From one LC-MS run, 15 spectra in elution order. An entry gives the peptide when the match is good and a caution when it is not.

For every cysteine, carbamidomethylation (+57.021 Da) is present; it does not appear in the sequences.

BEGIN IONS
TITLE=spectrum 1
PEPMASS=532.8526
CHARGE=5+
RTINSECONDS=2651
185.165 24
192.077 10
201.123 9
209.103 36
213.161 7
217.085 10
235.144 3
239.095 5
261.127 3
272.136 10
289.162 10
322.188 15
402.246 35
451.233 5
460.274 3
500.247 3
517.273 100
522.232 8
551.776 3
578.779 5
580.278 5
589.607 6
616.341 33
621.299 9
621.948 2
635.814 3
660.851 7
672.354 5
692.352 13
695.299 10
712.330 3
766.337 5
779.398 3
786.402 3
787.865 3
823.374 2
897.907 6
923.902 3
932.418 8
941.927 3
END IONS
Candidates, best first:
* AHLEEDAGKNTHGVDGYSYVDLNR, 99%
PTMs: none; Calculated mass: 2659.2263 Da; Precursor mass error: +0.1 ppm; Bond coverage: 13 of 23
Explained peaks: 209.103 is b(2); 272.136 is y(2)-17; 289.162 is y(2); 322.188 is b(3); 402.246 is y(3); 451.233 is b(4); 500.247 is y(4)-17; 517.273 is y(4); 580.278 is b(5); 616.341 is y(5); 695.299 is b(6); 766.337 is b(7); 779.398 is y(6); 787.865 is b(15)^2; 897.907 is b(17)^2; 932.418 is b(18)-18^2

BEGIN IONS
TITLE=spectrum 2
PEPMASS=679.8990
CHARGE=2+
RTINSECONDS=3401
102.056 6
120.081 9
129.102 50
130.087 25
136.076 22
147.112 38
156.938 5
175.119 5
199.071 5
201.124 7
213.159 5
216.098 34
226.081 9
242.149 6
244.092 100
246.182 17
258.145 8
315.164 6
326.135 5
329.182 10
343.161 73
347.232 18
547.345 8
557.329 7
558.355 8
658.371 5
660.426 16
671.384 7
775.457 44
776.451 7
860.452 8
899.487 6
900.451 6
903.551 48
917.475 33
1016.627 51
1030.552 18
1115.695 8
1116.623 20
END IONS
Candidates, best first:
* NEVLKDISLTVK, 99%
PTMs: none; Calculated mass: 1357.7817 Da; Precursor mass error: +1.3 ppm; Bond coverage: 10 of 11
Explained peaks: 102.056 is imm E; 129.102 is y(1)-18; 130.087 is y(1)-17; 147.112 is y(1); 201.124 is int(IS); 213.159 is int(VL); 216.098 is a(2); 226.081 is b(2)-18; 244.092 is b(2); 246.182 is y(2); 315.164 is a(3); 326.135 is b(3)-17; 343.161 is b(3); 347.232 is y(3); 547.345 is y(5); 558.355 is y(10)^2; 660.426 is y(6); 671.384 is precursor-17^2; 775.457 is y(7); 899.487 is b(8); 903.551 is y(8); 1016.627 is y(9); 1115.695 is y(10)

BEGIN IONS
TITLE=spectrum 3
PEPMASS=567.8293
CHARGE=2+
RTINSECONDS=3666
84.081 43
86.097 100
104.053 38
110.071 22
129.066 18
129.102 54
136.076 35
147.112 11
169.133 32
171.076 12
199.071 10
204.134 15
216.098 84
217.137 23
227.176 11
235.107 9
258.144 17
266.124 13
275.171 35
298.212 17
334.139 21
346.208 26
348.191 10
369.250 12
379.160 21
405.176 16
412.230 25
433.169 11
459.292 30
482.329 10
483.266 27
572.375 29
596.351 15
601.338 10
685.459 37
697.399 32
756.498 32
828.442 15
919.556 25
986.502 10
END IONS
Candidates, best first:
* TNYAIILAAGK, 99%
PTMs: none; Calculated mass: 1133.6445 Da; Precursor mass error: -0.4 ppm; Bond coverage: 9 of 10
Explained peaks: 84.081 is imm K-17; 86.097 is imm L/I; 129.066 is int(AG); 129.102 is y(1)-18; 136.076 is imm Y; 147.112 is y(1); 199.071 is b(2)-17; 204.134 is y(2); 216.098 is b(2); 227.176 is int(II); 235.107 is int(YA); 258.144 is y(3)-17; 275.171 is y(3); 298.212 is int(AII); 346.208 is y(4); 348.191 is int(YAI); 369.250 is int(ILAA); 379.160 is b(3); 433.169 is b(4)-17; 459.292 is y(5); 572.375 is y(6); 685.459 is y(7); 756.498 is y(8); 919.556 is y(9)

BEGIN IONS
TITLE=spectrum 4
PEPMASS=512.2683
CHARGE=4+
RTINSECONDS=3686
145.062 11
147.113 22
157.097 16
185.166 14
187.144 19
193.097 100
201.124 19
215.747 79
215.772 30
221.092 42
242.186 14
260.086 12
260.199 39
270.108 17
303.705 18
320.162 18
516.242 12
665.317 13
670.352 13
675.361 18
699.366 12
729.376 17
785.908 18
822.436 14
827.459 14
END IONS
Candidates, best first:
* GVGYVLKDNASDKYFELK, 90%
PTMs: none; Calculated mass: 2045.0470 Da; Precursor mass error: -1.4 ppm; Bond coverage: 8 of 17
Explained peaks: 147.113 is y(1); 157.097 is b(2); 242.186 is y(2)-18; 260.199 is y(2); 320.162 is int(VGY); 665.317 is y(11)^2; 699.366 is y(5); 729.376 is y(12)^2; 785.908 is y(13)^2; 827.459 is y(6)

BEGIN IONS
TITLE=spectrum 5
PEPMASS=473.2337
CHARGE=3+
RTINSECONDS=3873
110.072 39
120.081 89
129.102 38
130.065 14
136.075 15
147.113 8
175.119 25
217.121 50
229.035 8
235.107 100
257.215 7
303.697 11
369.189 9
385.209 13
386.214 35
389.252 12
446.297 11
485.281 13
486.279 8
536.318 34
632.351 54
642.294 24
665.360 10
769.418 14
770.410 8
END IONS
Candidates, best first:
* DFDGTLHFVPNR, 90%
PTMs: none; Calculated mass: 1416.6786 Da; Precursor mass error: +0.5 ppm; Bond coverage: 5 of 11
Explained peaks: 110.072 is imm H; 120.081 is imm F; 175.119 is y(1); 235.107 is a(2); 369.189 is y(3)-17; 385.209 is y(6)^2; 386.214 is y(3); 485.281 is y(4); 632.351 is y(5)

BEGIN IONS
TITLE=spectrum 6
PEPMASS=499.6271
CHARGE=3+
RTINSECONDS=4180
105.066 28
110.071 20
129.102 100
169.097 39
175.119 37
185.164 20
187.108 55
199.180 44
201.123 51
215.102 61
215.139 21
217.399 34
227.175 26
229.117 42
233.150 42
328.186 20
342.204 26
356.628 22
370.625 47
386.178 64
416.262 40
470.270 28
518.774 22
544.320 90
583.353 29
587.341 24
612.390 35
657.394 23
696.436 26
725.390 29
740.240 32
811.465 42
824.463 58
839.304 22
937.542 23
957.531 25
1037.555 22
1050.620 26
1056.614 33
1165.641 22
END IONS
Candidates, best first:
* VDLLVVRDPEKTL, 99%
PTMs: none; Calculated mass: 1495.8610 Da; Precursor mass error: -1.0 ppm; Bond coverage: 6 of 12
Explained peaks: 187.108 is a(2); 215.102 is b(2); 215.139 is y(2)-18; 233.150 is y(2); 328.186 is b(3); 342.204 is int(DLL); 470.270 is y(8)-18^2; 587.341 is y(5); 957.531 is y(8); 1056.614 is y(9)

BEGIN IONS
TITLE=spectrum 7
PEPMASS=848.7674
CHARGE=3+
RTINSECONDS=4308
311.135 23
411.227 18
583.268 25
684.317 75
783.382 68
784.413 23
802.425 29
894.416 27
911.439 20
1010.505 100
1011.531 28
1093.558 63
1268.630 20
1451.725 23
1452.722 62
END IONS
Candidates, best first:
* SGDIKSITYQPSGSIVQVTGDYTK, 90%
PTMs: none; Calculated mass: 2543.2755 Da; Precursor mass error: +1.9 ppm; Bond coverage: 7 of 23
Explained peaks: 583.268 is y(5); 684.317 is y(6); 783.382 is y(7); 784.413 is b(8)-18; 802.425 is b(8); 894.416 is y(8)-17; 911.439 is y(8); 1010.505 is y(9); 1451.725 is y(14)

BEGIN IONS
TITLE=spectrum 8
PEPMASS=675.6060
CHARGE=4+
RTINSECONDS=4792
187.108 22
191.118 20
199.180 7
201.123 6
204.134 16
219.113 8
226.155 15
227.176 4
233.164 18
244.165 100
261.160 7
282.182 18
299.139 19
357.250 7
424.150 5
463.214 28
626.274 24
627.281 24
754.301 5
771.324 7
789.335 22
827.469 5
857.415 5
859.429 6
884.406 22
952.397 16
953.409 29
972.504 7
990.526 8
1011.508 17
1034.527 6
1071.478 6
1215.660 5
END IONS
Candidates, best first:
* VSIFASEDGIIHTNPKYDGANIIPK, 90%
PTMs: none; Calculated mass: 2698.3966 Da; Precursor mass error: -0.6 ppm; Bond coverage: 5 of 24
Explained peaks: 187.108 is b(2); 226.155 is y(2)-18; 244.165 is y(2); 282.182 is b(3)-18; 357.250 is y(3); 827.469 is y(8); 990.526 is y(9)

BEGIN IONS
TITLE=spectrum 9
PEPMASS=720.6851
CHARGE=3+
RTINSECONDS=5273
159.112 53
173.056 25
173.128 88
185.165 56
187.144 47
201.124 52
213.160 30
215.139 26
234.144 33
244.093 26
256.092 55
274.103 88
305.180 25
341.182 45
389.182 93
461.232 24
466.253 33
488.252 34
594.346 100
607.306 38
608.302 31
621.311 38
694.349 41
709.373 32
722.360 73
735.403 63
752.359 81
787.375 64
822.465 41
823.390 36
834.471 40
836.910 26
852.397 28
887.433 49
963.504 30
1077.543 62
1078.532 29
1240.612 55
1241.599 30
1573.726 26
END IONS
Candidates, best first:
* GDTITVADFYNEVKNSTASK, 99%
PTMs: none; Calculated mass: 2159.0382 Da; Precursor mass error: -2.2 ppm; Bond coverage: 14 of 19
Explained peaks: 173.056 is b(2); 234.144 is y(2); 256.092 is b(3)-18; 274.103 is b(3); 305.180 is y(3); 607.306 is y(6); 694.349 is y(12)^2; 735.403 is y(7); 787.375 is y(14)^2; 834.471 is y(8); 836.910 is y(15)^2; 887.433 is y(16)^2; 963.504 is y(9); 1077.543 is y(10); 1240.612 is y(11); 1573.726 is y(14)

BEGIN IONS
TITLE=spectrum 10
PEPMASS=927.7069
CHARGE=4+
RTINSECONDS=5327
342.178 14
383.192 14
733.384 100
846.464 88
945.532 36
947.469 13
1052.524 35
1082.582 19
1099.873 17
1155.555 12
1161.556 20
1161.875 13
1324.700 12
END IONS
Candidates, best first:
* VQNAGSIFLGHYTSEPIGDYYAGANHVLPTTATSR, 60%
Explained peaks: 342.178 is b(3); 383.192 is int(PIGD); 733.384 is y(7); 846.464 is y(8); 945.532 is y(9); 947.469 is y(18)^2; 1052.524 is y(20)^2; 1082.582 is y(10); 1324.700 is y(13)

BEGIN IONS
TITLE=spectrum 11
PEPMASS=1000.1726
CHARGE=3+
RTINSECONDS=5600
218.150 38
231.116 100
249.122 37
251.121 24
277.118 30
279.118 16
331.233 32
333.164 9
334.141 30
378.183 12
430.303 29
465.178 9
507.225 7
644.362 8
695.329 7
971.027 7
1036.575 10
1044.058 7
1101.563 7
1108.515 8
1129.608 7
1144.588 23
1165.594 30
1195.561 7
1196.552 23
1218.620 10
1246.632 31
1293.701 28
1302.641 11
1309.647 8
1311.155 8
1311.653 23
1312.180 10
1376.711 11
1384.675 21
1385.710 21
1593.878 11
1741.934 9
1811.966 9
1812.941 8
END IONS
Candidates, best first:
* VMFEGFSNFQAFATKKEEYTNVVIAK, 99%
PTMs: none; Calculated mass: 2997.4946 Da; Precursor mass error: +0.4 ppm; Bond coverage: 13 of 25
Explained peaks: 218.150 is y(2); 231.116 is b(2); 249.122 is int(FE-28); 277.118 is int(FE); 331.233 is y(3); 334.141 is int(FEG); 378.183 is b(3); 430.303 is y(4); 465.178 is int(MFEG); 507.225 is b(4); 1036.575 is y(9); 1044.058 is y(18)^2; 1144.588 is y(20)^2; 1165.594 is y(10); 1246.632 is y(22)^2; 1293.701 is y(11); 1302.641 is y(23)-17^2; 1311.155 is y(23)^2; 1311.653 is y(23)^2 isotope; 1384.675 is y(24)^2; 1593.878 is y(14); 1811.966 is y(16)

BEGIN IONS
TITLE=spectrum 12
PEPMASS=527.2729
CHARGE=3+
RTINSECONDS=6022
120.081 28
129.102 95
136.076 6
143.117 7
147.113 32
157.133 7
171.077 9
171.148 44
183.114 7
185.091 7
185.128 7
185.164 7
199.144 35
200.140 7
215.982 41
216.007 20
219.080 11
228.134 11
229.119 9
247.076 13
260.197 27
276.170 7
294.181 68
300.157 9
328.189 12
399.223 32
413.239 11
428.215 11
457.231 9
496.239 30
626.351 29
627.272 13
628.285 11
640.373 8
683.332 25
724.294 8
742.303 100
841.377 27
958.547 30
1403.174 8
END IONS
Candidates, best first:
* VVEALNLVDMSDFK, 99%
PTMs: none; Calculated mass: 1578.7963 Da; Precursor mass error: +0.3 ppm; Bond coverage: 10 of 13
Explained peaks: 120.081 is imm F; 129.102 is y(1)-18; 147.113 is y(1); 157.133 is int(AL-28); 171.148 is a(2); 185.128 is int(AL); 199.144 is b(2); 200.140 is int(LN-28); 219.080 is int(MS); 228.134 is int(LN); 229.119 is int(VE); 247.076 is int(DM); 276.170 is y(2)-18; 294.181 is y(2); 300.157 is int(VEA); 328.189 is b(3); 399.223 is b(4); 413.239 is int(VEAL); 428.215 is int(EALN); 496.239 is y(4); 626.351 is b(6); 627.272 is y(5); 724.294 is y(6)-18; 742.303 is y(6); 841.377 is y(7)

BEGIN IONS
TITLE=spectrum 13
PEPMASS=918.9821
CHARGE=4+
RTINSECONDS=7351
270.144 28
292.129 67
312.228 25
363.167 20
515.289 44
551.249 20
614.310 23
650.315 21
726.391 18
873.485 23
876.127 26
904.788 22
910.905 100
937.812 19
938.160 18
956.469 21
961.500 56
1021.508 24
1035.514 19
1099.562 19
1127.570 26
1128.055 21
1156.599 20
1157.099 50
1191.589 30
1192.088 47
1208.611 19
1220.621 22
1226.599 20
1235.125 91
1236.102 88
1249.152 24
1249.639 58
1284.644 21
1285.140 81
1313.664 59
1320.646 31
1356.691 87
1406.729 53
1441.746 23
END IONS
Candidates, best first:
* VIVSTYQAVSGAGQSAINETVREIKEVVNDGVDPK, 90%
PTMs: none; Calculated mass: 3671.9006 Da; Precursor mass error: -0.4 ppm; Bond coverage: 10 of 34
Explained peaks: 312.228 is b(3); 363.167 is int(YQA); 515.289 is y(5); 904.788 is y(26)^3; 937.812 is y(27)^3; 961.500 is y(28)^3; 1156.599 is y(21)^2; 1157.099 is y(21)^2 isotope; 1220.621 is y(22)^2; 1249.152 is y(23)^2; 1284.644 is y(24)^2; 1356.691 is y(26)^2; 1406.729 is b(27)-18^2; 1441.746 is y(13)

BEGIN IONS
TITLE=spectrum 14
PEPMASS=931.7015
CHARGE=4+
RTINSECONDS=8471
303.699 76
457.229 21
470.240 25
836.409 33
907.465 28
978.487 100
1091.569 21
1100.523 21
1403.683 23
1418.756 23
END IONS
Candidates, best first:
* SIMGVMSLGVGQGADVTITAEGADADDAIAAINETMTK, 60%
Explained peaks: 470.240 is b(5)-18; 836.409 is y(7); 907.465 is y(8); 978.487 is y(9); 1091.569 is y(10); 1403.683 is b(15)

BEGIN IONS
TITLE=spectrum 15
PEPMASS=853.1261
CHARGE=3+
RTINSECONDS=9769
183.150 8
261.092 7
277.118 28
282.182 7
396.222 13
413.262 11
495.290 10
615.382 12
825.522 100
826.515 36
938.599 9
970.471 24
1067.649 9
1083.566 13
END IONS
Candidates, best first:
* LSANDQLDLLFEMELPLANVLAK, 90%
PTMs: none; Calculated mass: 2556.3509 Da; Precursor mass error: +2.2 ppm; Bond coverage: 6 of 22
Explained peaks: 261.092 is int(EM); 277.118 is int(FE); 282.182 is int(PLA); 396.222 is int(PLAN); 413.262 is y(8)^2; 495.290 is int(PLANV); 615.382 is y(6); 825.522 is y(8); 938.599 is y(9); 970.471 is b(9); 1067.649 is y(10); 1083.566 is b(10)

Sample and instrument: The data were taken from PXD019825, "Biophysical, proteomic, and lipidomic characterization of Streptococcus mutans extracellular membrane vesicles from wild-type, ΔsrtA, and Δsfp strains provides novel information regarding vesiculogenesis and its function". The sample derives from Streptococcus mutans serotype C. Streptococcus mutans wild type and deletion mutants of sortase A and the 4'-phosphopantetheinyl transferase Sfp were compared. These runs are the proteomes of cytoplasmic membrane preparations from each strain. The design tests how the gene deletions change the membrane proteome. Sample details: material: cytoplasmic membrane; medium: Terleckyj defined medium; genotype: sfp deletion. Protease for the digest: trypsin. Data acquired on Q Exactive HF.